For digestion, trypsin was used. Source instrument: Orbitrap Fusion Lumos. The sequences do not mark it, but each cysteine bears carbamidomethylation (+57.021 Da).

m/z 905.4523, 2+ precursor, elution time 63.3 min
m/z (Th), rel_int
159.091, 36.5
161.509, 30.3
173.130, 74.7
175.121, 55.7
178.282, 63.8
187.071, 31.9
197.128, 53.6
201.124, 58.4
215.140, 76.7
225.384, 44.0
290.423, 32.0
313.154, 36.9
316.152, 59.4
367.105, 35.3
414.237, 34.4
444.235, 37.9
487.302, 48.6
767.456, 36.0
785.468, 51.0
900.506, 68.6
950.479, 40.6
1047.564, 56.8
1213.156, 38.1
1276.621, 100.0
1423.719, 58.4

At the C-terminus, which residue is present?
Arginine (R).

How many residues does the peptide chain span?
16 amino acid residues.

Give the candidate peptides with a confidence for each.
SIDAFDNFDNIALAQR
Certainty: 0.99

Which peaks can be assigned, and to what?
m/z 173.13: a2
m/z 175.12: y1
m/z 187.07: internal DA
m/z 201.12: b2
m/z 316.15: b3
m/z 487.30: y4
m/z 785.47: y7
m/z 900.51: y8
m/z 1047.56: y9
m/z 1276.62: y11
m/z 1423.72: y12

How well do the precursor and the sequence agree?
Referenced to the computed m/z of 905.4419, the error is +11.4 ppm.

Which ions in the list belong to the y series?
y1, y4, y7, y8, y9, y11 and y12.